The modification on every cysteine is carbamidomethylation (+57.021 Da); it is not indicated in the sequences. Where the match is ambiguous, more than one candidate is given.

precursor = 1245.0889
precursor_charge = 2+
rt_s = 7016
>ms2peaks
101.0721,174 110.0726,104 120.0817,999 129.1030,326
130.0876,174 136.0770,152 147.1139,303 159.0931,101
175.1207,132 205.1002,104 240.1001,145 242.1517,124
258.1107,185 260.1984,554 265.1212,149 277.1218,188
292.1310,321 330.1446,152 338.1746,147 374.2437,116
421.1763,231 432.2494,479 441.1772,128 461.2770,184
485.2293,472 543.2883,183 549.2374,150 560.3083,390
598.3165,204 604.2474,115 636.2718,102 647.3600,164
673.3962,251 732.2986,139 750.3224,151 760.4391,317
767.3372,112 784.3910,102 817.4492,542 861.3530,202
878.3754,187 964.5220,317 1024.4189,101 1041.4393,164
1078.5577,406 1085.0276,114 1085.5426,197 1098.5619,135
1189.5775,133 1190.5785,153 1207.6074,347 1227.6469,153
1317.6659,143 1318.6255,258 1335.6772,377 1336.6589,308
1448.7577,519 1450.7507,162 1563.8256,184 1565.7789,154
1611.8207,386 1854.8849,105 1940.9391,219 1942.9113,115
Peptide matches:
1. SGFEQSNQYLQENFGSLQGDIK (99%)
Mods: none; Calculated monoisotopic mass: 2488.1506 Da; Precursor mass error: +5.1 ppm; Explained intensity: 73%; Bond coverage: 18 of 21; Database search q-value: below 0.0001; Protein match: Protein YIF1 (CAALFM_CR05700CA, Q59PS2); Protein positions: 72-93; Protein's organism: Candida albicans; Neutral mass: 2488.163 Da
Peaks accounted for: 147.1139 y1 | 260.1984 y2 | 432.2494 y4 | 560.3083 y5 | 673.3962 y6 | 760.4391 y7 | 817.4492 y8 | 964.5220 y9 | 1078.5577 y10 | 1207.6074 y11 | 1335.6772 y12 | 1448.7577 y13 | 1611.8207 y14 | 1940.9391 y17 | 292.1310 b3 | 421.1763 b4 | 549.2374 b5 | 636.2718 b6 | 750.3224 b7 | 878.3754 b8 | 1041.4393 b9 | 129.1030 y1-H2O | 130.0876 y1-NH3 | 543.2883 y5-NH3 | 1190.5785 y11-NH3 | 1317.6659 y12-H2O | 1318.6255 y12-NH3 | 732.2986 b7-H2O | 861.3530 b8-NH3 | 1024.4189 b9-NH3 | 205.1002 internal-GF | 240.1001 internal-EQ-H2O | 242.1517 internal-LQ | 258.1107 internal-EQ | 277.1218 internal-FE | 330.1446 internal-QSN | 101.0721 Imm-Q | 120.0817 Imm-F | 136.0770 Imm-Y

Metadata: Sample: Candida albicans. Experimental condition: material: isolated mitochondria; extract: FASP trypsin digest. Digestion enzyme: trypsin. MS2 spectra: HCD, acquired on LTQ Orbitrap Elite.